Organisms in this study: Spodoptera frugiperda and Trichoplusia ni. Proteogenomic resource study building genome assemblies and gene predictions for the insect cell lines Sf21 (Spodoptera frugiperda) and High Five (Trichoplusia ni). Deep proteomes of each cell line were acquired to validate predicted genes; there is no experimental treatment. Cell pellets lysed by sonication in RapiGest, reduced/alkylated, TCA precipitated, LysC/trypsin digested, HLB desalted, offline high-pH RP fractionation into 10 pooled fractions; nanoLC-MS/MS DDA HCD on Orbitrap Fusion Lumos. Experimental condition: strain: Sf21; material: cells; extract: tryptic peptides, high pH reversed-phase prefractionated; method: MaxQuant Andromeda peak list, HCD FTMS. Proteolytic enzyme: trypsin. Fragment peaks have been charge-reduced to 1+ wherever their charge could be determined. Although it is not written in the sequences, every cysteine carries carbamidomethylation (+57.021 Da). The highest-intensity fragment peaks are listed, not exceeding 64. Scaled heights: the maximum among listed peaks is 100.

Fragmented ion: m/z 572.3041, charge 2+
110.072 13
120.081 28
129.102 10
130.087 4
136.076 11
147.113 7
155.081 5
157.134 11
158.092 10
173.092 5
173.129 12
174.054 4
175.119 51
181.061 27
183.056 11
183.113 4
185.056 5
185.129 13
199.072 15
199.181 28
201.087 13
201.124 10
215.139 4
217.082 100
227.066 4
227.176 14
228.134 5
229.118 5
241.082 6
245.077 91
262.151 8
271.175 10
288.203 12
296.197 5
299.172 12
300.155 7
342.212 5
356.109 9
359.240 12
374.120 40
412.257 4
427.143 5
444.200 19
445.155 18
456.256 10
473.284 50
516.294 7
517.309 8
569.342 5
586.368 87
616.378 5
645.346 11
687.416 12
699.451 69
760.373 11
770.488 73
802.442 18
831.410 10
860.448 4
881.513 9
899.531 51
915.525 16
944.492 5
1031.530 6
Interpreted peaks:
ion	m/z
y1+	175.119
y2+	288.203
y3+	359.240
y4+	473.284
y5+	586.368
y6+	699.451
y7+	770.488
y8+	899.531
b2+	245.077
b3+	374.120
b4+	445.155
y1-NH3+	158.092
y2-NH3+	271.175
y3-NH3+	342.212
y4-NH3+	456.256
y5-NH3+	569.342
b2-H2O+	227.066
b3-H2O+	356.109
b4-H2O+	427.143
a2+	217.082
int AL-CO	157.134
int Q[+0.9840]A-CO	173.092
int AL	185.129
int LL-CO	199.181
int Q[+0.9840]A	201.087
int LL	227.176
int LN	228.134
int LNA	299.172
int ALLN	412.257
Likeliest peptide: DEQ[+0.9840]ALLNALR [99%]
Modifications: deamidation on Q3
Molecular formula: C48H82N14O18
Mass error: +0.4 ppm
Intensity explained: 70%
Backbone bonds with an ion: 8 of 9
Taxon: Spodoptera frugiperda
Observed mass: 1142.594 Da
Residues whose order the peaks leave open: D1-E2